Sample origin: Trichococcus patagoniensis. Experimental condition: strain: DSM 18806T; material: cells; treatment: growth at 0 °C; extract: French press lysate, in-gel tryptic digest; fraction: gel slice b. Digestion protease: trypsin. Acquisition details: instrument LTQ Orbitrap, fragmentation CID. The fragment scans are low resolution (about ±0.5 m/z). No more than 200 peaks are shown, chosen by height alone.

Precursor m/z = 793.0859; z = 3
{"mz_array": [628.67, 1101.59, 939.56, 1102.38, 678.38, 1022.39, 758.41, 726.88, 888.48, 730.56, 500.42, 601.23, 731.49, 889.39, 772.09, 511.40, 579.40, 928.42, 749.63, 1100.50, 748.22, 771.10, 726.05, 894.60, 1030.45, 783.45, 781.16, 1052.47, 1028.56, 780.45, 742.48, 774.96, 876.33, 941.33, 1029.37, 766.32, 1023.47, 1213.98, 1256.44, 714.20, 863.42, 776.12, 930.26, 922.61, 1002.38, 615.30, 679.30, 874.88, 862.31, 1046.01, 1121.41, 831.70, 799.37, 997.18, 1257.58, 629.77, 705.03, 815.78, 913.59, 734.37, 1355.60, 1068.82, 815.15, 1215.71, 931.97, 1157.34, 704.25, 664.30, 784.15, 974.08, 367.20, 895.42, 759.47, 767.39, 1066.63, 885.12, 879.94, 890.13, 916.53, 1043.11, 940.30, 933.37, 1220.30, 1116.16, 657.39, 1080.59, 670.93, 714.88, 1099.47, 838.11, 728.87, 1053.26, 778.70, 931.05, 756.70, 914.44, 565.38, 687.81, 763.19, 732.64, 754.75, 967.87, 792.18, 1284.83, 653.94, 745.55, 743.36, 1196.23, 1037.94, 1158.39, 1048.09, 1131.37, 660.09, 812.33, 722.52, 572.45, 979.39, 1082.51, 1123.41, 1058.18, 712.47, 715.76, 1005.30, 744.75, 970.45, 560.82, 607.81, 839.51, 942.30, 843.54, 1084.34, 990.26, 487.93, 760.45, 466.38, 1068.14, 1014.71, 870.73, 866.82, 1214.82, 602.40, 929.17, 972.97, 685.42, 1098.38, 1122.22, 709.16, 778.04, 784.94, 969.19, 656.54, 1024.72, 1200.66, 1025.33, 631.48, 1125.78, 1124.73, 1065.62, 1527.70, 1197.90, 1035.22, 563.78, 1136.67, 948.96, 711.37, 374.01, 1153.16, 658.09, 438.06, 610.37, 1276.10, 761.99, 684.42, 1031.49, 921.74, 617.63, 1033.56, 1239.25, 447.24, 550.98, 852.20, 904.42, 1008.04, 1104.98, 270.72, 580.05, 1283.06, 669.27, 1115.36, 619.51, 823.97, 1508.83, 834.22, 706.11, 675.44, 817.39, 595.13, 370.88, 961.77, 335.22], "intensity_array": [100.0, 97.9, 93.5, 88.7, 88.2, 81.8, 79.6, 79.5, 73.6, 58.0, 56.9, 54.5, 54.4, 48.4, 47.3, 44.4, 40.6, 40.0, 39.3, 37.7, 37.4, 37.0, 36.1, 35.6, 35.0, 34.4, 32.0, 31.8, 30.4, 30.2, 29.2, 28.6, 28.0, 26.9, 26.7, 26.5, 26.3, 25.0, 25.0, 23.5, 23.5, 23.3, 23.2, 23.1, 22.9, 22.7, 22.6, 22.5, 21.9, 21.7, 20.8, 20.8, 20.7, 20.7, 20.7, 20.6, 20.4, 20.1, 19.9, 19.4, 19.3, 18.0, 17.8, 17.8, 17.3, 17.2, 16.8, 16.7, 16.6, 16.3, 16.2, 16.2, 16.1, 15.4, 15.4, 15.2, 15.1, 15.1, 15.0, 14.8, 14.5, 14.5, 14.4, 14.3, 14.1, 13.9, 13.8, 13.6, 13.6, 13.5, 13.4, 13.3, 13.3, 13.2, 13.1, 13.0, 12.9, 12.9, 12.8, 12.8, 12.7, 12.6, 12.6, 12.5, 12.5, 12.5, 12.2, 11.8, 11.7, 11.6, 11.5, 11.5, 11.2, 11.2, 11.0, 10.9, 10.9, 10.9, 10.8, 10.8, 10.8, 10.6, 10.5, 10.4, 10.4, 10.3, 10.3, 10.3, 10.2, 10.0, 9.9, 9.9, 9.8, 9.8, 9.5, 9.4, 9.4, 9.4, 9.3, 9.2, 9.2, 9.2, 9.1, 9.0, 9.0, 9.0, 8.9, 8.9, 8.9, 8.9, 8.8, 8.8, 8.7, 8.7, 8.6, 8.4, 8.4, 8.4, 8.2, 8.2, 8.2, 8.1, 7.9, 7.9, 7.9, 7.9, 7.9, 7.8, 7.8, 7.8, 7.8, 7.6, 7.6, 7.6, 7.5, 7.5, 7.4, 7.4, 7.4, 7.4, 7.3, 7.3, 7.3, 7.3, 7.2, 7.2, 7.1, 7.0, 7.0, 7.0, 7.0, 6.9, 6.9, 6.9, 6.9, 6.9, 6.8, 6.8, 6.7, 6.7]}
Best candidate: TGEKPRDFLIVVC(+57.02)NFTPVER
Probability correct: 99%
Next best: -
Mods: carbamidomethylation on C13; Chemical formula: C106H169N29O31S; Mass error: +4.1 ppm; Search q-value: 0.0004; Protein match: 1,4-alpha-glucan branching enzyme GlgB (glgB, A0A2T5IN37); Location: 546-565; Organism: Trichococcus patagoniensis; Precursor neutral mass: 2376.236 Da
What each peak is:
b6++ 335.22
b8++ 466.38
y4 500.42
b10++ 579.40
y5 601.23
y5 M+1 602.40
b11++ 628.67
b6 669.27
b12++ 678.38
y6 748.22
b13++ 758.41
b7-H2O 766.32
b7-H2O M+1 767.39
y7 862.31
b16++ 939.56
y8 1022.39
y8 M+1 1023.47
y9 1121.41
y9 M+1 1122.22
b12 1355.60